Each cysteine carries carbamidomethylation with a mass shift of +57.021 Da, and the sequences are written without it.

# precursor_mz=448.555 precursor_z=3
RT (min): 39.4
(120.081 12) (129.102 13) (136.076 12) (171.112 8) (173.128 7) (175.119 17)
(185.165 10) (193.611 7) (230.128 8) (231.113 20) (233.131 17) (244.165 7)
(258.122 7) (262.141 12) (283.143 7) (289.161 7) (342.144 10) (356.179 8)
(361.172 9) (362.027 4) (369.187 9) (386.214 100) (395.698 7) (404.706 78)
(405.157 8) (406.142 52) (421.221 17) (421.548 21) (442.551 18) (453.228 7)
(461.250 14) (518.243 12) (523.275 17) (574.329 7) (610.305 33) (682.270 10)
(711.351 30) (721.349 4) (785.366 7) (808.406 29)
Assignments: imm. F 120.08; y1 175.12; y3^2 193.61; b2-H2O 258.12; y4^2 262.14; y2 289.16; y6^2 356.18; y3-NH3 369.19; y3 386.21; y7-H2O^2 395.70; y7^2 404.71; b3-H2O 405.16; b3-NH3 406.14; parent-H2O^3 442.55; y8^2 461.25; b4-H2O 518.24; y4 523.28; y5 610.31; y6 711.35; y7 808.41
Proposed peptide: QFM(ox)LPTSHPNR
P(correct): 0.99
Other candidates: nothing close
PTMs: oxidation on M3
Intensity explained: 70%
Cleavages seen: 8 of 10
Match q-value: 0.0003
Species: Mus musculus
Residues the ladder does not order: Q1-M3

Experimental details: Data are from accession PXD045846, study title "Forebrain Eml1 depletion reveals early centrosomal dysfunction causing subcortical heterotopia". The sample was taken from Mus musculus. Conditions of this sample: strain: Neuro2A; material: cells; genotype: BioID-EML1 wild type; treatment: biotin; dose: 0.05 mM; extract: streptavidin pull-down of biotinylated proteins. Protease: trypsin. The instrument in this experiment was Q Exactive; ions were fragmented by HCD.